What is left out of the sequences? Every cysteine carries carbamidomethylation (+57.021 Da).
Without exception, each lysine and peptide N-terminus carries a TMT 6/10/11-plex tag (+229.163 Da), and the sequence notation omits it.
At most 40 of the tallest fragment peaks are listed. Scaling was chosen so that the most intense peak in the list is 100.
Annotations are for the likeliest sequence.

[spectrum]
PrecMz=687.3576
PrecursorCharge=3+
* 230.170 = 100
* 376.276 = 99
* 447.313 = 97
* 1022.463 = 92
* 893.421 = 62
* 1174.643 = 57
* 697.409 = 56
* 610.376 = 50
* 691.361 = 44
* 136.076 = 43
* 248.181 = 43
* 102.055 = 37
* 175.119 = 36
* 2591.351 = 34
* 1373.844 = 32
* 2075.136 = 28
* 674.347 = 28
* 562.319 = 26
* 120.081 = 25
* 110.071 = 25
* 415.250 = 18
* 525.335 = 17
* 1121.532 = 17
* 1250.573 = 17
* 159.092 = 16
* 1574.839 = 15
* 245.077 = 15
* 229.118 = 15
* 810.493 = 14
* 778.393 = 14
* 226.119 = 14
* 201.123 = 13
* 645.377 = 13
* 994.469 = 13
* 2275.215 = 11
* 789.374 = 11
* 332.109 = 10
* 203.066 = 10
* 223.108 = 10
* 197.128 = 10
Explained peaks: 102.055 immonium E | 120.081 immonium F | 136.076 immonium Y | 201.123 int(LS) | 203.066 int(SD) | 229.118 int(EV) | 230.170 intact tag | 245.077 int(DE) | 332.109 int(ESD) | 376.276 y1 | 415.250 b2 | 447.313 y2 | 562.319 b3 | 610.376 y3 | 691.361 b4 | 697.409 y4 | 778.393 b5 | 810.493 y5 | 893.421 b6 | 994.469 a7 | 1022.463 b7 | 1121.532 b8 | 1250.573 b9
Call: ANFESDEVELSYAK
Posterior probability: 99%
Formula: C86[13C]8H144N18[15N]2O31; Cleavages seen: 12 of 13; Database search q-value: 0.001; Observed mass: 2059.051 Da; Cleavage: one end was not made by the enzyme; Stretches of unproven order: A1-N2

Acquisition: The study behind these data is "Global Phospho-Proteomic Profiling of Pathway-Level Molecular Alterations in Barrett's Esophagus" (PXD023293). Species of origin: Homo sapiens. The sample: material: esophageal biopsy; multiplexed: Barrett's esophagus, paired adjacent normal and non-Barrett's control biopsies. Digestion enzyme: trypsin. Instrument used: Q Exactive HF-X. Fragment peaks have been charge-reduced to 1+ wherever their charge could be determined.